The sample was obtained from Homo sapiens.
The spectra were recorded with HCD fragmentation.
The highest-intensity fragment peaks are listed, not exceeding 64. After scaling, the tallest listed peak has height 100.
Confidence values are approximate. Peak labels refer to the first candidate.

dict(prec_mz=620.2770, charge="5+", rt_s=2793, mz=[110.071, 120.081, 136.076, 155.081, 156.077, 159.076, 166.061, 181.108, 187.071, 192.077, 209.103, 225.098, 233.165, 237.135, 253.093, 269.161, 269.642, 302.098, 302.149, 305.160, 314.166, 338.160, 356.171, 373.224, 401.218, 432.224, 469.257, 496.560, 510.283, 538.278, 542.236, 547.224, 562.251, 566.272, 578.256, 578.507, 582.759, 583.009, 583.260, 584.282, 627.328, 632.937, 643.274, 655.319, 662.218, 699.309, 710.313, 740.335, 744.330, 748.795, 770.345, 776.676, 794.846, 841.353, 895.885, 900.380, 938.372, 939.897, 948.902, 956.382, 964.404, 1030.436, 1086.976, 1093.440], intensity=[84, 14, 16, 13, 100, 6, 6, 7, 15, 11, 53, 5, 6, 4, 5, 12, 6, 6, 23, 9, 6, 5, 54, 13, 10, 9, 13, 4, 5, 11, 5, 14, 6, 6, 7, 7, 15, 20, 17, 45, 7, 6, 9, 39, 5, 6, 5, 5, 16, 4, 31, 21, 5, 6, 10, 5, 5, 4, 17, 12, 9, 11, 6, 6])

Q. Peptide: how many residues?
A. Residue count: 27.

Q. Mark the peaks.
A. imm. H 110.071; imm. F 120.081; imm. Y 136.076; int(PG) 155.081; y1 156.077; int(GT) 159.076; a2 181.108; int(DA) 187.071; b2 209.103; int(HS) 225.098; int(VH) 237.135; int(HD) 253.093; y2 269.161; int(DAD) 302.098; int(PGF) 302.149; b3-H2O 338.160; b3 356.171; int(PGFV) 401.218; y3 432.224; b4 469.257; int(PGFVH) 538.278; y8++ 547.224; b5-H2O 566.272; b5 584.282; a6 627.328; y16+++ 643.274; b6 655.319; y5 710.313; y19+++ 744.330; b7 770.345; y20+++ 776.676; y13++ 794.846; y6 841.353; y7-H2O 938.372; y7 956.382; y16++ 964.404; y8 1093.440

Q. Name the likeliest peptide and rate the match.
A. AHFLDADPGFVHSDGTISHHDMYDYLH 0.99

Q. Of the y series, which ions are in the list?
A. y1, y2, y3, y5, y6, y7, y8, y13, y16, y19 and y20.

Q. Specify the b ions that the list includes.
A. b2, b3, b4, b5, b6 and b7.

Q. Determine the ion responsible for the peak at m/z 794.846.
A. The peak at m/z 794.846 comes from y13++, that is, the last 13 residues (GTISHHDMYDYLH), charge 2+.

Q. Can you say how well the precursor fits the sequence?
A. The calculated m/z is 620.2765, so the error is +0.8 ppm.